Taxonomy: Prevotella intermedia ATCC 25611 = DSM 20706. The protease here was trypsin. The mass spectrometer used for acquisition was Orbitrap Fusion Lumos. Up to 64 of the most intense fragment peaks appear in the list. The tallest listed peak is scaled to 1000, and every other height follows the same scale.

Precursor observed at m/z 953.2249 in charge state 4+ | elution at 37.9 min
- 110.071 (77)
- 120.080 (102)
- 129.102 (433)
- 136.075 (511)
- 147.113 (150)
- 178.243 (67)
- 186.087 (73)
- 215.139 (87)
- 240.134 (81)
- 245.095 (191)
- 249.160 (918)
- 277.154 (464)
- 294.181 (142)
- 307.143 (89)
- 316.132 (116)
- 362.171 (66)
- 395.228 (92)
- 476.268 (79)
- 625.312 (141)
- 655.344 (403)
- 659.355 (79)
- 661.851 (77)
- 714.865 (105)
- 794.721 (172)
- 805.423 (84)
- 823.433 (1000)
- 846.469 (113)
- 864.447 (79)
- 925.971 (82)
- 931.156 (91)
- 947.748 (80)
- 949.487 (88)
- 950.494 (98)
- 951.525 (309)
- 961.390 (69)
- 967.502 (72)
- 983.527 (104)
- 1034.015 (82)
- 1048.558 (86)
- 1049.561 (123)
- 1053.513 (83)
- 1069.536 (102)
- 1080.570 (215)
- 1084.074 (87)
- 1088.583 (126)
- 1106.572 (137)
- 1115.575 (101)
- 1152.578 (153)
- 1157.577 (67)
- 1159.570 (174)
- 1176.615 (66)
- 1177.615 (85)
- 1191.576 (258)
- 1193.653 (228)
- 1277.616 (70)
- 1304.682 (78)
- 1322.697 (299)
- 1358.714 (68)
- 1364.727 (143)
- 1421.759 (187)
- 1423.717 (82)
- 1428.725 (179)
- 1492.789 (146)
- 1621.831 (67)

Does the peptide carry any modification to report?
Yes. Present: oxidation on M9 and oxidation on M14.

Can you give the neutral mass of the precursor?
Using (m/z − 1.00728) × 4, the mass is 3808.870 Da.

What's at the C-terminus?
It is lysine (K).

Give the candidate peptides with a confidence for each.
1. YIVDNKIHM[+15.9949]LGQPM[+15.9949]ASETQEAVELEKPAPYTFK (99%)

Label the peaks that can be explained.
- y7+, 823.433
- a2+, 249.160
- imm Y, 136.075
- b2+, 277.154
- y1-H2O+, 129.102
- y5+, 655.344
- y8+, 951.525
- y11+, 1322.697
- y21++, 1191.576
- y10+, 1193.653
- y9+, 1080.570
- int(PM[+15.9949]), 245.095
- y12+, 1421.759
- b12+, 1428.725
- y21-CH4SO++, 1159.570
- y21+++, 794.721
- y1+, 147.113
- y13+, 1492.789
- b12-CH4SO+, 1364.727
- y2+, 294.181
- int(PM[+15.9949]A), 316.132
- b7+, 846.469
- b12++, 714.865
- b8+, 983.527
- y19++, 1069.536
- imm F, 120.080
- y3+, 395.228
- y7-H2O+, 805.423
- y18++, 1034.015
- y16++, 925.971
- y8++, 476.268
- y11-H2O+, 1304.682
- imm H, 110.071
- y11++, 661.851
- int(GQ), 186.087
- y14+, 1621.831
- int(PYT), 362.171
Likely interfering peptide: VM[+15.9949]IHQPLGGVQGQASDIEIEAKEIM[+15.9949]K [z=3] - b5+ 625.312, y7+ 864.447, b9+ 949.487, b10+ 1048.558, y9+ 1106.572, b11+ 1176.615